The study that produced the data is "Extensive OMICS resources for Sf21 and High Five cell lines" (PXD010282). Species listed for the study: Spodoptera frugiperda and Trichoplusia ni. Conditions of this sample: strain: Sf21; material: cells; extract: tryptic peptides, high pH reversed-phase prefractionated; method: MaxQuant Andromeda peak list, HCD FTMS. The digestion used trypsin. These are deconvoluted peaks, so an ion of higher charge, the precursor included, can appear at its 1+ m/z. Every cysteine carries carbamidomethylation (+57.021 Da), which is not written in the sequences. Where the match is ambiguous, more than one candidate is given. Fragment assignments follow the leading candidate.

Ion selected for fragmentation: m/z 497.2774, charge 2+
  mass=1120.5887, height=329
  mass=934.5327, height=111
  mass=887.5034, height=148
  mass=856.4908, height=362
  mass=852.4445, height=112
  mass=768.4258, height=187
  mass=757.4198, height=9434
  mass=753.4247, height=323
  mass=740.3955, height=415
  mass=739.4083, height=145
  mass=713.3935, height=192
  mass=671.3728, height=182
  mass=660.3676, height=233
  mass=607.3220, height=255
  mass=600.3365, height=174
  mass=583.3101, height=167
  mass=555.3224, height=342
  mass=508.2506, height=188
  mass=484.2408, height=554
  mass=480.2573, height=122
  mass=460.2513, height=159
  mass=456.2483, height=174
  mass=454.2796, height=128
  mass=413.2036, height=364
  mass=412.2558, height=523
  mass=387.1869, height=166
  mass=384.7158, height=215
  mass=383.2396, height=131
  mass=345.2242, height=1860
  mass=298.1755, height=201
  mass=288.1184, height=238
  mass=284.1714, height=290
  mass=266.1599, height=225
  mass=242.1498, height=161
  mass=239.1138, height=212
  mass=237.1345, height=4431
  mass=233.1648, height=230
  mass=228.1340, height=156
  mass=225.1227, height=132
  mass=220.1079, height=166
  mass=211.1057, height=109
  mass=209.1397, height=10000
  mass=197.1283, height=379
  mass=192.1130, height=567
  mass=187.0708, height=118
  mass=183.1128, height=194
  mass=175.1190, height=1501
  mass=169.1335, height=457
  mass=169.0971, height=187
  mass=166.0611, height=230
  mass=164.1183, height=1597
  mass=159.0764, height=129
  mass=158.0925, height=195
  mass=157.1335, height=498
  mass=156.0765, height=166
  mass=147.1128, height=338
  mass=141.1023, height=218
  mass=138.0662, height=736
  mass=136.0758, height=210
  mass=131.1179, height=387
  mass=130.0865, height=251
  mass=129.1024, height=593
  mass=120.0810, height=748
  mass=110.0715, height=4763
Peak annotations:
* 209.1397 = a2
* 757.4198 = y7
* 110.0715 = imm. H
* 237.1345 = b2
* 345.2242 = y3
* 175.1190 = y1
* 484.2408 = internal-PVTDA
* 169.1335 = internal-VP-CO
* 740.3955 = y7-NH3
* 197.1283 = internal-VP
* 413.2036 = internal-PVTD
* 856.4908 = y8
* 288.1184 = internal-TDA
* 660.3676 = y6
* 298.1755 = internal-PVT
* 158.0925 = y1-NH3
* 583.3101 = internal-PVTDAV
* 387.1869 = internal-VTDA
* 460.2513 = y4
* 739.4083 = y7-H2O
* 159.0764 = internal-DA-CO
* 187.0708 = internal-DA
Top hit: HVPVTDAVR - secure
Molecular formula: C43H72N14O13 | Matched intensity: 74% | Order taken from the database: V4-T5, A7-V8